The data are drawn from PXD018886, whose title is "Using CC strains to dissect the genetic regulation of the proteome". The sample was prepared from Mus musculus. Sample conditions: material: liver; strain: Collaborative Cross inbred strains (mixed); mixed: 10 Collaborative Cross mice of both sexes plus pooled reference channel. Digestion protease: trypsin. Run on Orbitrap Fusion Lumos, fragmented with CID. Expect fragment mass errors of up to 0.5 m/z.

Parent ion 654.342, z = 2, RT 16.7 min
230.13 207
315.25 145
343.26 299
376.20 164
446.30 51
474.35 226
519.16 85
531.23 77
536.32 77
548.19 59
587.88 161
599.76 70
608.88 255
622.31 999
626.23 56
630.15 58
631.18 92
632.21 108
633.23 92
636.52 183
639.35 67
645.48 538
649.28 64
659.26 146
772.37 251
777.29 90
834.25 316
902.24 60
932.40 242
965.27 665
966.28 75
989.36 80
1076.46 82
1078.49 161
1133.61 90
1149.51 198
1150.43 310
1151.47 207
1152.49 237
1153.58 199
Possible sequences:
- [TMT6plex]-LMGQLC[Carbamidomethyl]GSGR	0.99
PTMs: a TMT 6/10/11-plex tag on the N-terminus and carbamidomethylation on C6
Calculated mass: 1306.6689 Da
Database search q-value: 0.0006
Order taken from the database: none
Ion assignments: y9 965.27, parent-H2O^2 645.48, y8 834.25, b1 343.26, b5 772.37, b6 932.40, b2 474.35, y4 376.20, b4 659.26, a1 315.25, y6-NH3 632.21, y6-H2O or a4 631.18, y7 777.29, b9 1133.61, y5-NH3 519.16, b8 1076.46, b7 989.36, y5 536.32, b3 531.23, y9 M+1 966.28, y6 649.28, a2 446.30